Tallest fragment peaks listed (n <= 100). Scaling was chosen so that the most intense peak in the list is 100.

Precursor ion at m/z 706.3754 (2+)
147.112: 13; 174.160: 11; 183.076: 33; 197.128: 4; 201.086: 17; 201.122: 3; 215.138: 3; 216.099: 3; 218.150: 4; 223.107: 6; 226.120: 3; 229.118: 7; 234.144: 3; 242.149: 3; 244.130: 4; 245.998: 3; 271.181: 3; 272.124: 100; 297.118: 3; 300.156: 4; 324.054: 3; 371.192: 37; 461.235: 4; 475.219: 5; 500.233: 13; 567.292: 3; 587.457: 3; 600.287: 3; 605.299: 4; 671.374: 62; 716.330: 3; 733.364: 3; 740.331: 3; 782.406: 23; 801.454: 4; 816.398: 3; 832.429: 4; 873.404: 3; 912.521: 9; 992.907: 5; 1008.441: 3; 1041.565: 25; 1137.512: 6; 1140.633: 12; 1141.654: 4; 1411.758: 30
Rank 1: (+42.01)-SAAVELQPLNEAK
Conf.: high, 99%
Modifications: acetylation on the N-terminus | Elemental formula: C61H102N16O22 | Theoretical neutral mass: 1410.7355 Da | Bonds covered: 8 of 12 | From protein: Equilibrative nucleoside transporter 3 (ent-2, Q93871) | Location: 2-14 | Species: Caenorhabditis elegans | Observed mass: 1410.736 Da
Peaks accounted for: b3 272.124, y6 671.374, b4 371.192, b2-H2O 183.076, y9 1041.565, y7-NH3 782.406, b2 201.086, b5 500.233, y1 147.112, y10 1140.633, y8 912.521, VE internal 229.118, a3 244.130, AVE internal 300.156, y2 218.150, y4 461.235, y2-NH3 201.122, QP internal 226.120, LQ internal 242.149

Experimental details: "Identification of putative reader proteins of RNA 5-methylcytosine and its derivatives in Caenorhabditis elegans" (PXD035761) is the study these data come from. The sample analysed here came from Caenorhabditis elegans. Experimental condition: material: whole worm lysate, RNA bait pulldown; time: gravid adult; medium: NGM plates with E. coli HB101. The protease here was trypsin. Run on Q Exactive. Fragment peaks have been charge-reduced to 1+ wherever their charge could be determined.